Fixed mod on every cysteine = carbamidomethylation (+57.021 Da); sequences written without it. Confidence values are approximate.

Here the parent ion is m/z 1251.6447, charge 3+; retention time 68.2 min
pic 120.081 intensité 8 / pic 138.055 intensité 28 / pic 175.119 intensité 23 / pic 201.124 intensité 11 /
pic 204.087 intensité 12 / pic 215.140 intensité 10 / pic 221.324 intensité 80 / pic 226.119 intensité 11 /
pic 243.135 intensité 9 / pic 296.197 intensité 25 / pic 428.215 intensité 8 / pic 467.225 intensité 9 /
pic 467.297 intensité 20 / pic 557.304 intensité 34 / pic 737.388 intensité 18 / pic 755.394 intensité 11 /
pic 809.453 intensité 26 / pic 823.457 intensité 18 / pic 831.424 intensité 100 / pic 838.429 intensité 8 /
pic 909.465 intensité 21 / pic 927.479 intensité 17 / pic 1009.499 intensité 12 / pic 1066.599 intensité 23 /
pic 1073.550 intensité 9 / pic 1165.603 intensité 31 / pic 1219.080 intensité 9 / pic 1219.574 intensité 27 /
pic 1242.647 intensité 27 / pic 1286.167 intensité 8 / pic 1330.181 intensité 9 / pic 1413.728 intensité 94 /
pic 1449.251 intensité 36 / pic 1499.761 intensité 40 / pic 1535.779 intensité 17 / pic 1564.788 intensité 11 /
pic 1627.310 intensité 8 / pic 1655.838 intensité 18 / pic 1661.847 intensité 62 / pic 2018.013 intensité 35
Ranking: {"VTLEGPSATAPASSPGLAKPQMPPGPCSPGPLAQLQSR": 0.90}
Elemental formula: C162H266N46O52S2; Mass error: +2.6 ppm; Intensity explained: 72%; Bonds covered: 15 of 37; Order not fixed by the main ion series: V1-T2, L3-E4, P6-A8, P11-S13, P15-G16, L17-A18, P20-M22, P24-S28, P29-S37
Annotated peaks: [(175.119, "y1"), (201.124, "b2"), (215.140, "int. TL"), (226.119, "int. PQ"), (243.135, "int. LE"), (296.197, "b3-H2O"), (428.215, "int. PSATA"), (467.297, "int. PGLAK"), (737.388, "b8-H2O"), (755.394, "b8"), (831.424, "y16++"), (838.429, "b9-H2O"), (909.465, "b10-H2O"), (927.479, "b10"), (1009.499, "y19++"), (1066.599, "y10"), (1073.550, "y20++"), (1165.603, "y22++"), (1242.647, "y24++"), (1286.167, "y25++"), (1413.728, "y28++"), (1449.251, "y29++"), (1499.761, "y30++"), (1564.788, "y15"), (1627.310, "y33++"), (1655.838, "y34++"), (1661.847, "y16"), (2018.013, "y19")]

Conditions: This one is from Homo sapiens. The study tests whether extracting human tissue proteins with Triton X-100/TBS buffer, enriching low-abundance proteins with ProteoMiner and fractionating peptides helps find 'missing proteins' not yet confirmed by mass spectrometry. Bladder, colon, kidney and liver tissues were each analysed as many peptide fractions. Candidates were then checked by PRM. Conditions of this sample: material: kidney tissue; method: LC-MS/MS, Q Exactive HF. Proteins were subjected to digestion with trypsin. How were the ions fragmented? By HCD.